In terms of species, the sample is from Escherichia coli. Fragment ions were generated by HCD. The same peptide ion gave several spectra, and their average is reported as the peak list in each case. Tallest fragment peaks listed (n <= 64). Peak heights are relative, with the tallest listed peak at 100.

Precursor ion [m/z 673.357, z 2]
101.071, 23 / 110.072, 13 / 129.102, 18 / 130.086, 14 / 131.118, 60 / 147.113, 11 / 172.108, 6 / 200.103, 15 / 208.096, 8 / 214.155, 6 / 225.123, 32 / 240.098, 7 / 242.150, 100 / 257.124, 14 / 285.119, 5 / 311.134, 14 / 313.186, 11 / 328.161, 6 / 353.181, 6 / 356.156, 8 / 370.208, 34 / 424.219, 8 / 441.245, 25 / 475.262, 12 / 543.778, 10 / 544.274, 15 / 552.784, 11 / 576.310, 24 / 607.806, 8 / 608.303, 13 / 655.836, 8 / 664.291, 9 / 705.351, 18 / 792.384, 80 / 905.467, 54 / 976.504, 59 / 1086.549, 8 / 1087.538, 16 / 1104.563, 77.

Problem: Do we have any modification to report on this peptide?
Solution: The answer is no.

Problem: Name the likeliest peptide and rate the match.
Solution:
- LQQALSETGRDK (99%)

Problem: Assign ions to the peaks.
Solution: immonium Q (101.071); y1-H2O (129.102); y1-NH3 (130.086); y1 (147.113); int QA-CO (172.108); int QA (200.103); a2 (214.155); b2-NH3 (225.123); b2 (242.150); int QQ (257.124); int QAL (313.186); int QQA (328.161); y6++ (353.181); b3 (370.208); b4-NH3 (424.219); b4 (441.245); y4 (475.262); y10-H2O++ (543.778); y10-NH3++ (544.274); y10++ (552.784); y5 (576.310); y11-H2O++ (607.806); y11-NH3++ (608.303); y6 (705.351); y7 (792.384); y8 (905.467); y9 (976.504); y10-H2O (1086.549); y10-NH3 (1087.538); y10 (1104.563)

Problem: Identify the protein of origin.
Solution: Esterase YjfP (yjfP, P39298), residues 208 to 219.

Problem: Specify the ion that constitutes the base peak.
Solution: Peak at m/z 242.150, assigned b2: the first 2 residues (LQ), charge 1+.

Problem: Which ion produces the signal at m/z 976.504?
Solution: The peak at m/z 976.504 is y9: the last 9 residues (ALSETGRDK), charge 1+.